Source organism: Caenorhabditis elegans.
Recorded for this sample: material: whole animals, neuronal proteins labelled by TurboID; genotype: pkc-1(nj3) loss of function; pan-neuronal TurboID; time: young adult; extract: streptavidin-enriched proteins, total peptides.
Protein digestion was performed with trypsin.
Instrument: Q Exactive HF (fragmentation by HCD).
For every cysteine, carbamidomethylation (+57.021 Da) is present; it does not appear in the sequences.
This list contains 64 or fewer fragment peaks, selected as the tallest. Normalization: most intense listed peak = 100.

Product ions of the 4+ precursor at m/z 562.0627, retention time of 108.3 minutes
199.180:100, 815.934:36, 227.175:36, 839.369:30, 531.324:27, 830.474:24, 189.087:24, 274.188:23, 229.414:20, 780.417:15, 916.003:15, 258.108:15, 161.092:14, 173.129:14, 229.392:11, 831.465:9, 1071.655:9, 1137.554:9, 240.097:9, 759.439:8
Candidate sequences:
1. IITSSLATEEELKAIDKEVR (fairly high)
Elemental formula: C97H169N25O35; Calculated monoisotopic mass: 2244.2213 Da; Precursor mass error: +0.2 ppm; Cleavages seen: 9 of 19; Protein: Probable pyruvate dehydrogenase E1 component subunit alpha, mitochondrial (pdha-1, P52899); Stretches of unproven order: T3-S4, S5-L6, T8-E11, L12-K13, I15-D16, K17-E18, V19-R20
Peak annotations:
161.092: int. TS-28
189.087: int. TS
199.180: a2
227.175: b2
274.188: y2
531.324: y4
759.439: y6
780.417: y13^2
815.934: y14^2
830.474: y7
916.003: y16^2
1071.655: y9